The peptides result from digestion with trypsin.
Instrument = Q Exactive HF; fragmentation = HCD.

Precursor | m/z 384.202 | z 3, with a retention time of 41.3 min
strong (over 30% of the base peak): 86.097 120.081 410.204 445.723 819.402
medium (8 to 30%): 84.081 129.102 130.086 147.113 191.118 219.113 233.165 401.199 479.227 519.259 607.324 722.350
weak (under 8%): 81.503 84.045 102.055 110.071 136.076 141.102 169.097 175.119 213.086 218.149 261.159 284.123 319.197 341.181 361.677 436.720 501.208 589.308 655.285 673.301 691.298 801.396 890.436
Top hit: IFAPDKC[+57.0215]TAK
Est. probability: 0.99
Molecular formula: C51H83N13O15S; Monoisotopic mass: 1149.5852 Da; Bonds covered: 9 of 9; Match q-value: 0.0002; Precursor neutral mass: 1149.584 Da
Assigned peaks:
- 84.08: immonium K-NH3
- 86.10: immonium L/I
- 120.08: immonium F
- 129.10: y1-H2O
- 130.09: y1-NH3
- 141.10: int. AP-CO
- 147.11: y1
- 169.10: int. AP
- 191.12: int. FA-CO
- 213.09: int. PD
- 218.15: y2
- 219.11: int. FA
- 233.17: a2
- 261.16: b2
- 284.12: int. APD
- 319.20: y3
- 341.18: int. PDK
- 361.68: y6++
- 401.20: y7-H2O++
- 410.20: y7++
- 436.72: y8-H2O++
- 445.72: y8++
- 479.23: y4
- 501.21: int. PDKC[+57.0215]
- 519.26: y9++
- 589.31: y5-H2O
- 607.32: y5
- 673.30: int. PDKC[+57.0215]TA
- 722.35: y6
- 801.40: y7-H2O
- 819.40: y7
- 890.44: y8